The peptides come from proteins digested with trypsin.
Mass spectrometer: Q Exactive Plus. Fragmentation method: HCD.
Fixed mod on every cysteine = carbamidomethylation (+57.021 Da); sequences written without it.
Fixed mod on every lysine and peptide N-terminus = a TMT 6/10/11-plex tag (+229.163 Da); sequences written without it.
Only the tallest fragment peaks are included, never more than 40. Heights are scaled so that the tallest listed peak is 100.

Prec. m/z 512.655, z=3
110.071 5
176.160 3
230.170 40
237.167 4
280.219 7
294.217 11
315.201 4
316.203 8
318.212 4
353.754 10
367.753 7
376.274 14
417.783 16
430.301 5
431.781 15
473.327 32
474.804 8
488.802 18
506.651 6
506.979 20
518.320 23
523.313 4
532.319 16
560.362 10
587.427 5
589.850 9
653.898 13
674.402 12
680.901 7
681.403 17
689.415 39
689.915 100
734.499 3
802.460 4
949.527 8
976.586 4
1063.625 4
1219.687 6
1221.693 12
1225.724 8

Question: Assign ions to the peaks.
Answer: 376.27 y1 +K; 473.33 y2 +P; 237.17 y2(2+); 560.36 y3 +S; 674.40 y4 +N; 802.46 y5 +Q; 949.53 y6 +F; 587.43 b1 +K; 294.22 b1(2+); 734.50 b2 +F; 367.75 b2(2+); 431.78 b3(2+) +Q; 488.80 b4(2+) +N; 1063.63 b5 +S; 532.32 b5(2+); 523.31 b5-H2O(2+); 506.65 p-H2O(3+); 506.98 p-NH3(3+); 230.17 intact tag

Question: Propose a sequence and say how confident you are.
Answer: {"KFQNSPK": 0.99}

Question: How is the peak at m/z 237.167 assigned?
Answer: The signal at m/z 237.167 is annotated y2(2+): the last 2 residues (PK), charge 2+.

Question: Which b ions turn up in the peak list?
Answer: b1, b2, b3, b4 and b5.

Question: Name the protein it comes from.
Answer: Copine-3 (CPNE3, A0A8V0YMC1), residues 494 to 500.

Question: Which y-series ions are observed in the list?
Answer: y1, y2, y3, y4, y5 and y6.